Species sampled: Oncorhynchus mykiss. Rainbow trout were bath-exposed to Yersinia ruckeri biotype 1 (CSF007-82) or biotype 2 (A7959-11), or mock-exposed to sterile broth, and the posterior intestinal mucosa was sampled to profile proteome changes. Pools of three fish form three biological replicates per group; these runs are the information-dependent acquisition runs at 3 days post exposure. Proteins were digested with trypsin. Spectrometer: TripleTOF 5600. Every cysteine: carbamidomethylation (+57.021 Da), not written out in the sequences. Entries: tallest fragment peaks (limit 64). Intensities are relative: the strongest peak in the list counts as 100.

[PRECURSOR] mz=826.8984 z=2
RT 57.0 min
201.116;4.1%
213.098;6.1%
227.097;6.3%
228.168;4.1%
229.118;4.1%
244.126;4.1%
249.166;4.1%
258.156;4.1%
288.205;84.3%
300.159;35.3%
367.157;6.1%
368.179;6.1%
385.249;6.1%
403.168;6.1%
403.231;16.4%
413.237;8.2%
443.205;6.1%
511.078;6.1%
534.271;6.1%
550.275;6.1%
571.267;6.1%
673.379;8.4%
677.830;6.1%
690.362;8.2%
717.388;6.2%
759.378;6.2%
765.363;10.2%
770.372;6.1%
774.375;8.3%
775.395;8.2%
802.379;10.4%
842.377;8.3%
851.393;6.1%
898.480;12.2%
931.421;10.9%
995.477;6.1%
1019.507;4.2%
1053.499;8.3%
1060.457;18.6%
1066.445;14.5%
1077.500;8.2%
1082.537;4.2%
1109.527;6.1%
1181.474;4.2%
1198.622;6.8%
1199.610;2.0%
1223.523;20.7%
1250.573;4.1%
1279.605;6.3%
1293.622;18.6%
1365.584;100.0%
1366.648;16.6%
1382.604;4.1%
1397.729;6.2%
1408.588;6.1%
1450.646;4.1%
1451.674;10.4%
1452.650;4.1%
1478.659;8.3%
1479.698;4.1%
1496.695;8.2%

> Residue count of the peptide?
13 residues in total.

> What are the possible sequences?
IADLYEEEMRDLR (0.99)

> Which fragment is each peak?
1365.584: b11 | 288.205: y2 | 300.159: b3 | 1223.523: y9-17 | 1060.457: y8-17 | 403.231: y3 | 931.421: y7-17 | 802.379: y6-17 | 1451.674: y11-17 | 1478.659: b12 | 413.237: b4 | 690.362: y5 | 1077.500: y8 | 770.372: y12(2+) | 229.118: internal DL | 1250.573: b10 | 1450.646: y11-18

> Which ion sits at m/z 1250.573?
The ion at m/z 1250.573 is b10, corresponding to the first 10 residues (IADLYEEEMR), charge 1+.

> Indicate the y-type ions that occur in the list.
y2, y3, y5, y8 and y12.

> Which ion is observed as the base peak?
You are looking at b11 at m/z 1365.584, which corresponds to the first 11 residues (IADLYEEEMRD), charge 1+.

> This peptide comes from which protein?
IF rod domain-containing protein (LOC110527484, A0A8L0DN32), residues 163 to 175; the same sequence is also encoded elsewhere (other genes: 5).